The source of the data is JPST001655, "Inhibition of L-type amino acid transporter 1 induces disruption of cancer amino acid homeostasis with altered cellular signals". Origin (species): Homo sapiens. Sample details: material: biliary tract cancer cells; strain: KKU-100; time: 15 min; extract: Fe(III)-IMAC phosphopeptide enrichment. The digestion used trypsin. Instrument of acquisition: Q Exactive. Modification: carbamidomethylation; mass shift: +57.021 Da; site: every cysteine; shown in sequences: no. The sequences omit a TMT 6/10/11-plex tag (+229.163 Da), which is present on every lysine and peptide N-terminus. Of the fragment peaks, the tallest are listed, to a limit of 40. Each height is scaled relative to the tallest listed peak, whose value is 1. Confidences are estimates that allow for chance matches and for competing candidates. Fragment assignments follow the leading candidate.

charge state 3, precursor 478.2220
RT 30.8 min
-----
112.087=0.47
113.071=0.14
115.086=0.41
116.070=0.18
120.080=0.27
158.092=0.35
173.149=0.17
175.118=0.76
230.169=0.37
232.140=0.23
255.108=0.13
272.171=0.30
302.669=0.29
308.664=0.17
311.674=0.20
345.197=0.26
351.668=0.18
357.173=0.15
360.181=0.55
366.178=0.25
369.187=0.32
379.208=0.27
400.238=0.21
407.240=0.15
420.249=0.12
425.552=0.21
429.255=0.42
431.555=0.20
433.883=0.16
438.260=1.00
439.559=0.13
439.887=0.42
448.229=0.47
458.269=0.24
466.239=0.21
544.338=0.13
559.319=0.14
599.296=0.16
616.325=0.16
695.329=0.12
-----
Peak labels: y1 +R = 175.118 | y2 +G = 232.140 | y3 +F = 379.208 | b1 +D = 345.197 | b3 +RD = 616.325 | b3^2 = 308.664 | b4^2 +D = 366.178 | y1-NH3 = 158.092 | y4-H3PO4 = 448.229 | y5-H3PO4^2 = 302.669 | y6-H3PO4^2 = 360.181 | b3-NH3 = 599.296 | b4-H2O^2 = 357.173 | R-NH3 immonium = 112.087 | F immonium = 120.080 | intact tag = 230.169
Match: DRDDRS(ph)FGR
Assignment confidence: 99%
PTMs: phosphorylation on S6; Share of listed intensity explained: 47%; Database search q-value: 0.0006; From protein: Eukaryotic translation initiation factor 4B (EIF4B, P23588)